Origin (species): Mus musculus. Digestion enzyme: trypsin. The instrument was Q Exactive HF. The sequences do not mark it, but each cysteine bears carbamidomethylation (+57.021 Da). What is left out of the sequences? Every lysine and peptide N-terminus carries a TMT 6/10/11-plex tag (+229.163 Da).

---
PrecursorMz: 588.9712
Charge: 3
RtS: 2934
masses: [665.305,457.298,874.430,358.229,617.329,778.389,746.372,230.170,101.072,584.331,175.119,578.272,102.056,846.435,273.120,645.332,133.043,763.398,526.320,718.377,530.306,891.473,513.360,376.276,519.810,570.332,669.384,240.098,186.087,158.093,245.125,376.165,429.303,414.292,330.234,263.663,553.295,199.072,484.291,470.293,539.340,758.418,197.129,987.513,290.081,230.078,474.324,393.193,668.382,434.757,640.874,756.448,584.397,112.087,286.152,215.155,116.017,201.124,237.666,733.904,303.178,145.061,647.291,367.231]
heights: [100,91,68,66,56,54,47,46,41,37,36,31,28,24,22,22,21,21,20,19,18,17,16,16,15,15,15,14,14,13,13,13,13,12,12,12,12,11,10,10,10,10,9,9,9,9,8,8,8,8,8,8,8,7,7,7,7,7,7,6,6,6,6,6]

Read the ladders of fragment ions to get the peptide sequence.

The precursor appears at m/z 588.9712 with charge 3+; its neutral mass is 1763.892 Da.

Stepping through the y ions from the C-terminus, beginning from water plus a proton (19.018):
y1 175.119: +156.101 = R
y3 393.193: +218.074 = possibly A + M(+15.99), or M + S (order not shown)
y5 578.272: +185.079 = possibly A + N, or G + Q (order not shown)
y6 665.305: +87.033 = S
y7 778.389: +113.084 = L/I
y8 891.473: +113.084 = L/I
End of the y ladder to MH+: 873.43 = a stretch that the mass alone does not identify

The b ions, taken from the N-terminus, build up from a proton (1.007):
b1 358.229: +357.222 = Q with the terminal +229.16
b2 457.298: +99.069 = V
b3 617.329: +160.031 = C(+57.02)
b4 746.372: +129.043 = E
b5 874.430: +128.058 = Q
b6 987.513: +113.083 = L/I

Combined: QVCEQLLS{185.079}{218.074}R. These steps give only the mass of each gap. Each L may be isoleucine.

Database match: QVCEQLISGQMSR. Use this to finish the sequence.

GQ accounts for the 185.079 gap (calc. 185.080).
MS accounts for the 218.074 gap (calc. 218.073).
Peptide mass: 1763.886 Da (calculated).

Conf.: 99%
Annotated peaks: 101.072 immonium Q; 102.056 immonium E; 112.087 immonium R-NH3; 133.043 immonium C(cam); 145.061 SG internal; 158.093 y1-NH3; 175.119 y1; 186.087 GQ internal; 201.124 IS internal; 230.170 cleaved tag; 245.125 y2-NH3; 273.120 SGQ internal; 290.081 CE internal; 330.234 a1; 358.229 b1; 376.165 y3-NH3; 393.193 y3; 429.303 a2; 457.298 b2; 578.272 y5; 617.329 b3; 647.291 y6-H2O; 665.305 y6; 718.377 a4; 746.372 b4; 778.389 y7; 846.435 a5; 874.430 b5; 891.473 y8; 987.513 b6
Likely interfering peptide: AIVAGDQNVEYK, charge 3, m/z 589.00; its peaks: 376.276 y1; 414.292 b2; 513.360 b3; 539.340 y2; 584.397 b4; 668.382 y3; 756.448 b6